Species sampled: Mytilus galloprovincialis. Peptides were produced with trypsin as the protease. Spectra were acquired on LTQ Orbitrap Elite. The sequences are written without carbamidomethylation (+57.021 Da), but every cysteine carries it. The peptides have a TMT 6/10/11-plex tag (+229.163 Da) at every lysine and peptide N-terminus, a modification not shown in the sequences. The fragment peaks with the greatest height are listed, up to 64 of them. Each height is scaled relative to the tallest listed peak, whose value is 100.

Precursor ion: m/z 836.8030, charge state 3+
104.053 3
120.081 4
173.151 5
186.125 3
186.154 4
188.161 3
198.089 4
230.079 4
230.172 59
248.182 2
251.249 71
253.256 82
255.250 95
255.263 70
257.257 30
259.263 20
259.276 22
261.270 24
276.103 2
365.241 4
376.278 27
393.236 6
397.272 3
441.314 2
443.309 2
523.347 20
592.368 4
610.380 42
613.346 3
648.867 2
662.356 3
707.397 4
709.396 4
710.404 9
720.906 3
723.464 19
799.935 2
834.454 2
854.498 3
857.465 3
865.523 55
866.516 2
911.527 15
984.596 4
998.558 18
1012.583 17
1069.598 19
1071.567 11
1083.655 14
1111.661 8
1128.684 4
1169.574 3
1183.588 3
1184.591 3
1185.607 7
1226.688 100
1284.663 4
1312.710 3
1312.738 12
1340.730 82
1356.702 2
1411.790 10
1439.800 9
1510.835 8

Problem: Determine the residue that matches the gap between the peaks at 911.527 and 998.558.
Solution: Between the peaks lies a gap of 87.031, matching serine (S), for which the residue mass is 87.032.

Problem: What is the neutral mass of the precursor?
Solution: 2507.387 Da, calculated as (m/z − 1.00728) × 3.

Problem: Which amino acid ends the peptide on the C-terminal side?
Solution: Lysine, written K.

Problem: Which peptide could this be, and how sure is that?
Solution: YKDFVDNVASGMLSFK
Match probability: 99%

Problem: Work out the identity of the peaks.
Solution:
mz,ion
1226.688,b6
1340.730,b7
230.172,intact tag
865.523,b3
610.380,y3
376.278,y1
523.347,y2
1069.598,y8
723.464,y4
998.558,y7
1012.583,b4
911.527,y6
1312.738,a7
1439.800,b8
1510.835,b9
1111.661,b5
393.236,b1
984.596,a4
120.081,imm(F)
230.079,DN internal
365.241,a1
592.368,y3-H2O
854.498,y5
104.053,imm(M)
662.356,b7-NH3^2+
276.103,SGM internal

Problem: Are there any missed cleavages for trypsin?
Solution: Number missed: 1, directly after K2.